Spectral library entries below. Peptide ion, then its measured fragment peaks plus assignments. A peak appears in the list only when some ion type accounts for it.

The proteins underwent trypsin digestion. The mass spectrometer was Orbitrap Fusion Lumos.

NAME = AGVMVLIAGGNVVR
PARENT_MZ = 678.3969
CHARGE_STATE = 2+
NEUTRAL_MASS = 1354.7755
mz  Relative  annotation
175.120  111  y1
203.122  69  internal VM-CO
228.134  407  b3
231.116  79  internal VM
331.180  144  a4
344.199  85  internal MVL
359.176  286  b4
430.251  137  a5
458.243  189  b5
470.276  75  y4-NH3
544.322  113  y5
571.331  104  b6
601.342  712  y6
672.381  993  y7
785.464  890  y8
898.548  999  y9
997.619  358  y10
ID confidence: near certain, 99%